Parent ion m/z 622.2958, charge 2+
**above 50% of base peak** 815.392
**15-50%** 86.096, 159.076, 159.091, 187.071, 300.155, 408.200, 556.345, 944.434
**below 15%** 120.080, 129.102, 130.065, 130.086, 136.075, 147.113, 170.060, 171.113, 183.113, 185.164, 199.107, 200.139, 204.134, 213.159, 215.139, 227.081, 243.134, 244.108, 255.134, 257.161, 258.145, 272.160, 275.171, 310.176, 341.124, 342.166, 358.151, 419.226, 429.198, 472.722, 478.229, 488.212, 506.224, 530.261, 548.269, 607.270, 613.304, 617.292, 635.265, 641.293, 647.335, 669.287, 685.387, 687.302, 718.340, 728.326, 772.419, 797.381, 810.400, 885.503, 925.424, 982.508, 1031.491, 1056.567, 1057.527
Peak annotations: no ion series assigned
Matches: unidentified

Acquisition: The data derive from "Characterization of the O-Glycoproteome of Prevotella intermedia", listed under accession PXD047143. The sample analysed here came from Prevotella intermedia ATCC 25611 = DSM 20706. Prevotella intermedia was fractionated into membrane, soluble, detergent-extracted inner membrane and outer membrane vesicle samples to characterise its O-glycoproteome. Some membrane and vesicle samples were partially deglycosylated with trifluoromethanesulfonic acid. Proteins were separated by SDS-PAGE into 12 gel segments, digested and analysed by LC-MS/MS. Sample conditions: strain: ATCC 25611. Digestion protease: trypsin. Spectra from Orbitrap Fusion Lumos.